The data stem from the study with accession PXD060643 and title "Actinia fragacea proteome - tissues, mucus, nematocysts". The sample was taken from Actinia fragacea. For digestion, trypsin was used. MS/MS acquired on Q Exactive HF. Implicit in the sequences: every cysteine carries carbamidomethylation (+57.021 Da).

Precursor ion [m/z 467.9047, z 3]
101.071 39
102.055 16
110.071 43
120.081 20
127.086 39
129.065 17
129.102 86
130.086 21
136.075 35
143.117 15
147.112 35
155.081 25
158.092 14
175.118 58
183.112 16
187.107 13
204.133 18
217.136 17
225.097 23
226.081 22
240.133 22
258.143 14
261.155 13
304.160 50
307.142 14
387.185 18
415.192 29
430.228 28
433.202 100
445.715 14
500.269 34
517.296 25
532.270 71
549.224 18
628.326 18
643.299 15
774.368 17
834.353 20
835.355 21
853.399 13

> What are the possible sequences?
1. KEELQNQVEER [99%]

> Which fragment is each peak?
[(101.071, "Q immonium"), (102.055, "E immonium"), (158.092, "y1-NH3"), (175.118, "y1"), (240.133, "b2-H2O"), (258.143, "b2"), (304.160, "y2"), (387.185, "b3"), (415.192, "y3-H2O"), (433.202, "y3"), (500.269, "b4"), (532.270, "y4"), (628.326, "b5"), (643.299, "y5-NH3"), (774.368, "y6"), (853.399, "b7-NH3")]

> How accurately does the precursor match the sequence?
Error in ppm: +1.9 (calculated m/z 467.9038).